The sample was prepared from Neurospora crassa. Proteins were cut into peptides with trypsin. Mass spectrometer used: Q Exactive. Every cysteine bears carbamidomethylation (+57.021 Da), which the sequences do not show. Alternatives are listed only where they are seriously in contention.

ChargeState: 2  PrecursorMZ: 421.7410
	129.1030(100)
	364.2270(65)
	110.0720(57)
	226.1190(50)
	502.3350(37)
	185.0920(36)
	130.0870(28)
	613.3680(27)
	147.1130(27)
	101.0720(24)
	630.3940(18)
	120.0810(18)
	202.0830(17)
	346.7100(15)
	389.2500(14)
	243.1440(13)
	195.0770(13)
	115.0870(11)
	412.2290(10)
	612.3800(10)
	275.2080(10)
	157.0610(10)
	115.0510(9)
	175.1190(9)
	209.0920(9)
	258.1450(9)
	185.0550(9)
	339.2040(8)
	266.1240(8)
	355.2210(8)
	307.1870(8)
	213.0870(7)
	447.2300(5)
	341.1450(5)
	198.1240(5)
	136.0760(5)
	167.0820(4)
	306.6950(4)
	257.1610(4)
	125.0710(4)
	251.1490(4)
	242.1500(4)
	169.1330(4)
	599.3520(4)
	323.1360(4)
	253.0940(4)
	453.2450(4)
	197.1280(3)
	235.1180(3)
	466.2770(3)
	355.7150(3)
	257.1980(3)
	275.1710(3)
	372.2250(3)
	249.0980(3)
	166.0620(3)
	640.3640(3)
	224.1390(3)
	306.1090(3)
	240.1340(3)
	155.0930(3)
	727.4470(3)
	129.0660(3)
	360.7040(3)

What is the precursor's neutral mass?
841.467 Da, which is the difference m/z − 1.00728 multiplied by 2.

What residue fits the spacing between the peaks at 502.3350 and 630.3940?
The observed gap, 128.0590, agrees with the residue mass of glutamine (Q), 128.0586.

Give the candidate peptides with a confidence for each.
DPQLNKK (0.99)

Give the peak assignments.
147.1130 y1 | 275.2080 y2 | 389.2500 y3 | 502.3350 y4 | 630.3940 y5 | 727.4470 y6 | 364.2270 y6^2+ | 213.0870 b2 | 341.1450 b3 | 129.1030 y1-H2O | 130.0870 y1-NH3 | 257.1980 y2-H2O | 372.2250 y3-NH3 | 613.3680 y5-NH3 | 307.1870 y5-NH3^2+ | 355.7150 y6-NH3^2+ | 195.0770 b2-H2O | 323.1360 b3-H2O | 185.0920 a2 | 339.2040 internal PQL | 453.2450 internal PQLN | 101.0720 imm Q

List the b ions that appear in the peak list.
b2 and b3.

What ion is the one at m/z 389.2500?
The peak at m/z 389.2500 comes from y3, that is, the last 3 residues (NKK), charge 1+.